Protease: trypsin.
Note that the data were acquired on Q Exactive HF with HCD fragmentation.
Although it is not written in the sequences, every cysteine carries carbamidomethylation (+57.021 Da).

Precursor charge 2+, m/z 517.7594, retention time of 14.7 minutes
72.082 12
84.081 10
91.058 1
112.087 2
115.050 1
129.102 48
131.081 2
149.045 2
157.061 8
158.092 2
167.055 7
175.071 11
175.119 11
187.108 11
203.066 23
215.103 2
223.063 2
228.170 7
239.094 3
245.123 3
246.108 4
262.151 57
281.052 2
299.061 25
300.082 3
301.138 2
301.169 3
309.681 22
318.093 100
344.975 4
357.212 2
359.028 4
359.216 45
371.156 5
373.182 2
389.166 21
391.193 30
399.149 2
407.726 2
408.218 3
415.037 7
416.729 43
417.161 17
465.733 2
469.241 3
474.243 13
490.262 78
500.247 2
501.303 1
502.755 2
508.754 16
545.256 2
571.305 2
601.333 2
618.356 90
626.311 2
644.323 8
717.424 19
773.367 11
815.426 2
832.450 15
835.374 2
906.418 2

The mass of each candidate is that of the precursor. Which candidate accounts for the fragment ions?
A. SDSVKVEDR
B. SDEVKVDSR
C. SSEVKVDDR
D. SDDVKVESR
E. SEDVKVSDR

The answer is D.

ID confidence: very high
Annotated peaks: 72.08 [imm. V]; 84.08 [imm. K-NH3]; 112.09 [imm. R-NH3]; 158.09 [y1-NH3]; 175.07 [a2]; 175.12 [y1]; 187.11 [int(DV-CO)]; 203.07 [b2]; 215.10 [int(DV)]; 228.17 [int(VK)]; 245.12 [y2-NH3]; 262.15 [y2]; 300.08 [b3-H2O]; 301.17 [y5-NH3++]; 309.68 [y5++]; 318.09 [b3]; 357.21 [int(KVE)]; 359.22 [y6++]; 373.18 [y3-H2O]; 389.17 [a4]; 391.19 [y3]; 399.15 [b4-H2O]; 407.73 [y7-H2O++]; 408.22 [y7-NH3++]; 416.73 [y7++]; 417.16 [b4]; 465.73 [y8-NH3++]; 474.24 [y8++]; 490.26 [y4]; 508.75 [precursor-H2O++]; 545.26 [b5]; 601.33 [y5-NH3]; 618.36 [y5]; 626.31 [b6-H2O]; 644.32 [b6]; 717.42 [y6]; 773.37 [b7]; 815.43 [y7-NH3]; 832.45 [y7]